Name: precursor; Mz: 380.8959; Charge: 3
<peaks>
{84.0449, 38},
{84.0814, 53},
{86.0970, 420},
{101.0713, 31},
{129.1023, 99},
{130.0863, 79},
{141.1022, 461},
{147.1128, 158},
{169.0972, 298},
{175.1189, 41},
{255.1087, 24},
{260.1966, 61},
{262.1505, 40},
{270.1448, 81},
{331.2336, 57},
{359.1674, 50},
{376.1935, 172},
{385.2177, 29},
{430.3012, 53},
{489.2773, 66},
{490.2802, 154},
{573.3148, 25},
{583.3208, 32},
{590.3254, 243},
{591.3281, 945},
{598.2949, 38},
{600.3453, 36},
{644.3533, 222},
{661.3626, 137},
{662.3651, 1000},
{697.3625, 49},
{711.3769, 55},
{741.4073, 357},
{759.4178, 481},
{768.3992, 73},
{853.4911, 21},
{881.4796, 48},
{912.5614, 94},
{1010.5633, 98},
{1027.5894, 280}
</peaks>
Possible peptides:
1) LDRPTQVAIK (0.50)
2) LDRPTQVALK (0.50)
The sequence fits with Ile and with Leu.
Peak annotations (best match):
| m/z | ion |
|---|---|
| 86.0970 | L/I immonium |
| 1027.5894 | y9 |
| 147.1128 | y1 |
| 129.1023 | y1-H2O |
| 1010.5633 | y9-NH3 |
| 912.5614 | y8 |
| 130.0863 | y1-NH3 |
| 489.2773 | b9-NH3^2 |
| 260.1966 | y2 |
| 331.2336 | y3 |
| 711.3769 | b6 |
| 430.3012 | y4 |
| 84.0814 | K-NH3 immonium |
| 881.4796 | b8 |
| 84.0449 | Q-NH3 immonium |
| 583.3208 | b5 |
| 101.0713 | Q immonium |
| 385.2177 | b3 |
| 853.4911 | a8 |

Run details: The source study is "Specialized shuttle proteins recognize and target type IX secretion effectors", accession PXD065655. The origin of the sample is Flavobacterium johnsoniae. Recorded for this sample: strain: CJ1827 (streptomycin-resistant derivative of ATCC 17061); material: cell lysate; medium: Casitone Yeast Extract (CYE); extract: anti-GFP co-immunoprecipitation after DSSO cross-linking. The proteins were cleaved with trypsin. The mass spectrometer was Q Exactive Plus. Fragment m/z values are singly charged equivalents where a charge could be assigned, and as recorded otherwise.